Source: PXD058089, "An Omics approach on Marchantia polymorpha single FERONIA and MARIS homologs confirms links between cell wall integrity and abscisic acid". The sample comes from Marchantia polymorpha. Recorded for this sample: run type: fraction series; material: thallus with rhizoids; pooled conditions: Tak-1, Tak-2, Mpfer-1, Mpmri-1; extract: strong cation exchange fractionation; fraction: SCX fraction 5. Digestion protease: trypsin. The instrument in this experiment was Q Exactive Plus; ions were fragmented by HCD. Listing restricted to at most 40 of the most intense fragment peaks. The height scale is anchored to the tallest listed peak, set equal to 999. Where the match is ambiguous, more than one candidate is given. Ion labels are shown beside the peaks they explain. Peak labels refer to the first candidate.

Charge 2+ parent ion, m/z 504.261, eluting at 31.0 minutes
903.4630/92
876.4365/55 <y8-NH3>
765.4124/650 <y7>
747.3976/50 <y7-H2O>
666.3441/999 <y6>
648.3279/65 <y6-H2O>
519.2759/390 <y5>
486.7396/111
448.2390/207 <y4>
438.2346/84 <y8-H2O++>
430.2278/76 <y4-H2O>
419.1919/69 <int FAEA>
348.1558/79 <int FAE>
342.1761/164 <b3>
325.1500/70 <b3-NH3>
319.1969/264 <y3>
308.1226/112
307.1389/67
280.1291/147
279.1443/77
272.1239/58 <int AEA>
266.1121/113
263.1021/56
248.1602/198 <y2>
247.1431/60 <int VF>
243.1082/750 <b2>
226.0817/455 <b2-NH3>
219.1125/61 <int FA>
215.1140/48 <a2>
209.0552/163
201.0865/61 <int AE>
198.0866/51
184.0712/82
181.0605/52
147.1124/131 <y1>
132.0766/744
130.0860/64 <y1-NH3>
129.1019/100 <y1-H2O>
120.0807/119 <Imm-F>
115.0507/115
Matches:
- NQVFAEATK (99%)
Modified residues: none | Formula: C44H70N12O15 | Calculated monoisotopic mass: 1006.5084 Da | Matched intensity: 73% | Measured neutral mass: 1006.507 Da | Residues the ladder does not order: N1-Q2